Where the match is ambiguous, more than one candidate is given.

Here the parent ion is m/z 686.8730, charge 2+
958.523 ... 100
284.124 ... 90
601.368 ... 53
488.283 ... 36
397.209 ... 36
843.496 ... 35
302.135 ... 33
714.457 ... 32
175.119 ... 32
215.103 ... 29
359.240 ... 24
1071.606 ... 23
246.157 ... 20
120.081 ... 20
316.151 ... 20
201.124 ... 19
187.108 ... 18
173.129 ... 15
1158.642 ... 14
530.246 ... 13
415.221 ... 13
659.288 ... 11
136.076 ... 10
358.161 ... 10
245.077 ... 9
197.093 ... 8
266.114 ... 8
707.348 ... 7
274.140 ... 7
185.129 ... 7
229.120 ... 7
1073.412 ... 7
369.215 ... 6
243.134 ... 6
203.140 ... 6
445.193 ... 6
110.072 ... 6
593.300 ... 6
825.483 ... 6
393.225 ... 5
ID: [Formyl]-SVSLDEIIEIAR, 0.85; alternatively something unlisted, 0.15
Molecular formula: C59H101N15O22
Theoretical neutral mass: 1371.7246 Da
Precursor error: +5.0 ppm
Intensity explained: 90%
Backbone bonds with an ion: 10 of 11
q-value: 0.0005
Protein: 60S ribosomal protein L12 (SMACR_04007, A0A8S8ZKE5)
Residues: 103-114
Species: Sordaria macrospora
Residues whose order the peaks leave open: S1-V2
Peak labels:
internal SL-CO 173.129
y1 175.119
internal IA 185.129
a2 187.108
b2-H2O 197.093
internal SL 201.124
b2 215.103
internal LD 229.120
internal EI 243.134
internal DE 245.077
y2 246.157
a3 274.140
b3-H2O 284.124
b3 302.135
internal SLD 316.151
internal LDE 358.161
y3 359.240
b4-H2O 397.209
b4 415.221
internal SLDE 445.193
y4 488.283
b5 530.246
y5 601.368
b6 659.288
y6 714.457
y7-H2O 825.483
y7 843.496
y8 958.523
y9 1071.606
y10 1158.642

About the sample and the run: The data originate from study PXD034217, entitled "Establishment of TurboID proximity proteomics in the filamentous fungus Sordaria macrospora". Species of origin: Sordaria macrospora. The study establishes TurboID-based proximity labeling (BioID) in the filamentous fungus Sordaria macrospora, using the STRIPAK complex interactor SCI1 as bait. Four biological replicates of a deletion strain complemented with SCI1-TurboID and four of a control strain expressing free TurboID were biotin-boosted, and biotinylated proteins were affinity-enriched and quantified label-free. Conditions of this sample: material: mycelium; medium: Sordaria Westergaard's medium with 50 nM biotin and 40 mg/L arginine; time: 4 days growth; treatment: biotin boost 10 µM, 30 min; extract: biotin affinity purification (Strep-Tactin). Digest: trypsin. For these measurements the instrument was Q Exactive HF. Fragments with a clear isotope pattern were recalculated as singly charged ions.